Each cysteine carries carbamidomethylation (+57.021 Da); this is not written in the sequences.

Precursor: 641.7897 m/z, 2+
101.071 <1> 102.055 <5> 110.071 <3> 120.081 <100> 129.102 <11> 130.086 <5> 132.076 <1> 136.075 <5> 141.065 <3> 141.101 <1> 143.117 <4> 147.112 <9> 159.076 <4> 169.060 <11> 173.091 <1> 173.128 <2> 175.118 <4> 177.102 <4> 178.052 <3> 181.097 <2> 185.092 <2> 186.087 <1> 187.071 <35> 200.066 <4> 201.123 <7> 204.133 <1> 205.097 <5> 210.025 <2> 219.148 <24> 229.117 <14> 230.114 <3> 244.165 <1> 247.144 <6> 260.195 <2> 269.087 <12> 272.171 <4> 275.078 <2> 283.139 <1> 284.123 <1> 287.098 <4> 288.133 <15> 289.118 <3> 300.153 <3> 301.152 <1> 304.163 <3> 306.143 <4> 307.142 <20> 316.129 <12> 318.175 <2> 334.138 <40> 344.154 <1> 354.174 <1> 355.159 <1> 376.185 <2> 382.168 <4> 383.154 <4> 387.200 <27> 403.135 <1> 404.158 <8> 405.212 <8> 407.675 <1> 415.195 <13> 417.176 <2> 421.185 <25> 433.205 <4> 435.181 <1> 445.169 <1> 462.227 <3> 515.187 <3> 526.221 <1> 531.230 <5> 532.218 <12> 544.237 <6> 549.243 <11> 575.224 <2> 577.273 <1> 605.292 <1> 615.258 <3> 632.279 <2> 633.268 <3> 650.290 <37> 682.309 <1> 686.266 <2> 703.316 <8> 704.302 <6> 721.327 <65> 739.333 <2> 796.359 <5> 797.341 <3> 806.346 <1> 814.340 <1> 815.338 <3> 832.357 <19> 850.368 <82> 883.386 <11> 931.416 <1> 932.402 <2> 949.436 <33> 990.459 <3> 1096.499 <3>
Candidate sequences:
1) EGFVEATQNCK [99%]
Modified residues: only the fixed ones | Chemical formula: C53H83N15O20S | Mass error: -0.9 ppm | Matched intensity: 79% | Taxon: Dictyostelium discoideum | Neutral mass: 1281.565 Da | Order not fixed by the main ion series: E1-G2
What each peak is: y1 +K (147.112), y2 +C (307.142), y3 +N (421.185), y4 +Q (549.243), y5 +T (650.290), y6 +A (721.327), y7 +E (850.368), y8 +V (949.436), y9 +F (1096.499), b2 +EG (187.071), b3 +F (334.138), b4 +V (433.205), y1-H2O (129.102), y1-NH3 (130.086), y3-NH3 (404.158), y4-H2O (531.230), y4-NH3 (532.218), y5-H2O (632.279), y6-H2O (703.316), y6-NH3 (704.302), y7-H2O (832.357), y7-NH3(2+) (417.176), y8-NH3 (932.402), b2-H2O (169.060), b3-H2O (316.129), b4-H2O (415.195), b5-H2O (544.237), a1 (102.055), a2 (159.076), a3 (306.143), a4 (405.212), internal AT (173.091), internal GF-CO (177.102), internal VE-CO (201.123), internal GF (205.097), internal FV-CO (219.148), internal VE (229.117), internal TQ (230.114), internal FV (247.144), internal NC (275.078), internal ATQ-H2O (283.139), internal VEA (300.153), internal ATQ (301.152), internal GFV (304.163), internal TQN (344.154), internal FVE (376.185), internal QNC (403.135), imm. Q (101.071), imm. F (120.081)

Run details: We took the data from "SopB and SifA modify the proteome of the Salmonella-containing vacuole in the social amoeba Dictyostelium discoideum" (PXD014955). The study's record names Dictyostelium discoideum and Salmonella enterica subsp. enterica serovar Typhimurium str. 14028S. The sample: fraction: gel slice 4. The peptides result from digestion with trypsin. Run on Q Exactive, fragmented with HCD.